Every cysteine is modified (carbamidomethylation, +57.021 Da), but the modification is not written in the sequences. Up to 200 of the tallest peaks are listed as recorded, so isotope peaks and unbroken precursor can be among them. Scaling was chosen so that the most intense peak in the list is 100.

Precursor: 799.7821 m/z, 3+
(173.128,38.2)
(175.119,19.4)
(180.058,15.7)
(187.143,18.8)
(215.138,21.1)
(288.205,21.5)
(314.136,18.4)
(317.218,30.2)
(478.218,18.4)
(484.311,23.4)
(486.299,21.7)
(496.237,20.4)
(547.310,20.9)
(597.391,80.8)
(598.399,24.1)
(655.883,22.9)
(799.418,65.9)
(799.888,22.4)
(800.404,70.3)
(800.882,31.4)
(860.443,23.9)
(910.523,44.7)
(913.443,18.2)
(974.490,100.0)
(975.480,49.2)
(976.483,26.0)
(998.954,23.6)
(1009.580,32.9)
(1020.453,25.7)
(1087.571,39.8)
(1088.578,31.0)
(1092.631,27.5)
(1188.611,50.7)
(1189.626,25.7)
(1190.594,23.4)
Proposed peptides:
1. KLLEIPSEVTVTLNNDNTVAVK | 90%
Formula: C105H181N27O36
Calculated mass: 2396.3163 Da
Precursor mass error: +3.4 ppm
Share of listed intensity explained: 53%
Source protein: Large ribosomal subunit protein uL6 (rplF, A0ABM5M3Q7)
Protein positions: 7-28
Species: Bacillus atrophaeus
Neutral mass: 2396.324 Da
Order taken from the database: K1-E4, P6-E8, T10-V11, N15-V19, A20-K22
Assignments: {"317.218": "y3", "860.443": "y8", "974.490": "y9", "1087.571": "y10", "1188.611": "y11", "484.311": "b4", "597.391": "b5", "910.523": "b8", "1009.580": "b9", "655.883": "b12(2+)", "1092.631": "b10-H2O", "547.310": "b10-NH3(2+)", "187.143": "internal-TL-CO", "215.138": "internal-TL", "314.136": "internal-PSE", "598.399": "b5 iso1", "1088.578": "y10 iso1"}

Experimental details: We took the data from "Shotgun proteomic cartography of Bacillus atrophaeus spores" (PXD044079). The origin of the sample is Bacillus atrophaeus ATCC 9372. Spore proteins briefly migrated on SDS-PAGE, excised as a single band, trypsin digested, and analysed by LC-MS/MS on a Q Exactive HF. The sample: strain: ATCC 9372; material: spores; extract: SDS-PAGE single band, trypsin digest. The digestion used trypsin. Acquisition was done on Q Exactive HF.